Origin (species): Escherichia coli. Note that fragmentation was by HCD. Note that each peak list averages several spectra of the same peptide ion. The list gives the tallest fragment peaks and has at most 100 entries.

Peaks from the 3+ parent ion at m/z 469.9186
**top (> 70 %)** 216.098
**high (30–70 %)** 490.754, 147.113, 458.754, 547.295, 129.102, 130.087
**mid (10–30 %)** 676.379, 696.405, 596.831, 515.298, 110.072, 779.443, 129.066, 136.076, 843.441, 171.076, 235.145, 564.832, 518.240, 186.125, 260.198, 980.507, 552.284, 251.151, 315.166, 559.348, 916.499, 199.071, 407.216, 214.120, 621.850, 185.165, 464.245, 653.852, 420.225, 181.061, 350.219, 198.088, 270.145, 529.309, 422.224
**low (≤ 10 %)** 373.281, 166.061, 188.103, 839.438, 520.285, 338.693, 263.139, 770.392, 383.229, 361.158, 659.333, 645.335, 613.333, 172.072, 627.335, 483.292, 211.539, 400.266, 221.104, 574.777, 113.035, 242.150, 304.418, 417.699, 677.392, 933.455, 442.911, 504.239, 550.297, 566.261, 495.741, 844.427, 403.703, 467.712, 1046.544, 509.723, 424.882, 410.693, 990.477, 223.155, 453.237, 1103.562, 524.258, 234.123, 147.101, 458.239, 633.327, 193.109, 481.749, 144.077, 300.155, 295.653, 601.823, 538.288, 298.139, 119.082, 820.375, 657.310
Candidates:
1) TNVIHM[Oxidation]HGELLK | confident
Calculated mass: 1406.7340 Da
Backbone bonds with an ion: 10 of 11
Species: Escherichia coli
Order not fixed by the main ion series: G8-E9
What each peak is:
y(1) 147.113
y(2) 260.198
y(3) 373.281
y(5) 559.348
y(6) 696.405
y(7) 843.441
y(7)++ 422.224
y(8) 980.507
y(8)++ 490.754
y(9)++ 547.295
y(10)++ 596.831
y(11)++ 653.852
b(2) 216.098
b(3) 315.166
b(9)++ 518.240
b(10)++ 574.777
y(1)-H2O 129.102
y(1)-NH3 130.087
y(7)-CH4SO 779.443
y(8)-CH4SO 916.499
y(8)-CH4SO++ 458.754
y(8)-H2O++ 481.749
y(9)-CH4SO++ 515.298
y(9)-H2O++ 538.288
y(10)-CH4SO++ 564.832
y(11)-CH4SO++ 621.850
y(11)-NH3++ 645.335
b(2)-H2O 198.088
b(2)-NH3 199.071
b(3)-NH3 298.139
b(9)-NH3++ 509.723
b(10)-NH3++ 566.261
a(2) 188.103
prec-NH3+++ 464.245
internal NV-CO 186.125
internal NV 214.120
internal IH-CO 223.155
internal IH 251.151
internal GEL 300.155
internal VIH 350.219
imm(H) 110.072